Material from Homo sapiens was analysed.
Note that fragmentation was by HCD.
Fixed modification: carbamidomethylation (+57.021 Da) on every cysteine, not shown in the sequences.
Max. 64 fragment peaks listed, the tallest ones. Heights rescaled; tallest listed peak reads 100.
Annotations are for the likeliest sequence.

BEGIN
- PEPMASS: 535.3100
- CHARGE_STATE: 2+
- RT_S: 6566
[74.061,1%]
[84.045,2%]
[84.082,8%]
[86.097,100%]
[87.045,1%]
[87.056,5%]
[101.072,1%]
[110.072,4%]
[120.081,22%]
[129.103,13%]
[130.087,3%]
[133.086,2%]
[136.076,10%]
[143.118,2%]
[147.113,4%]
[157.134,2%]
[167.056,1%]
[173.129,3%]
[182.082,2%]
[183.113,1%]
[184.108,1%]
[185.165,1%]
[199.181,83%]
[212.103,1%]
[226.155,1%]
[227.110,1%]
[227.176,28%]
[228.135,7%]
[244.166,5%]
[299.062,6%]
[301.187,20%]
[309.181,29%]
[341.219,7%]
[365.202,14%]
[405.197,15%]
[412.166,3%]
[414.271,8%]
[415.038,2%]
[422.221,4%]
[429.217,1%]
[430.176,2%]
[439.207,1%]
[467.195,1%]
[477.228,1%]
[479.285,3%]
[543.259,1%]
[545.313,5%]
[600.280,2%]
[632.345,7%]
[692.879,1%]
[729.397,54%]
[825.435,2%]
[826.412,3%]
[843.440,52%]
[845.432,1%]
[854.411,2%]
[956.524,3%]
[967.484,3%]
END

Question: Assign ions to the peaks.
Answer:
mz,ion
84.08,imm(K-NH3)
86.10,imm(L/I)
87.06,imm(N)
129.10,y1-H2O
130.09,y1-NH3
147.11,y1
184.11,int. NP-CO
199.18,a2
212.10,int. NP
226.16,y2-H2O
227.18,b2
228.14,int. IN
244.17,y2
301.19,y3
341.22,b3
365.20,y7(2+)
414.27,y4
422.22,y8(2+)
429.22,int. PSMI
430.18,int. NPSM
545.31,y5
632.35,y6
729.40,y7
825.44,y8-H2O
826.41,y8-NH3
843.44,y8
956.52,y9

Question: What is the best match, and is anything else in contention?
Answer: LINPSMIGPK
Probability correct: 99%

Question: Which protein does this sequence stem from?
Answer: Transcription initiation factor TFIID subunit 9B (TAF9B, Q9HBM6), residues 208 to 217.

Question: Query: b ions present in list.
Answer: b2 and b3.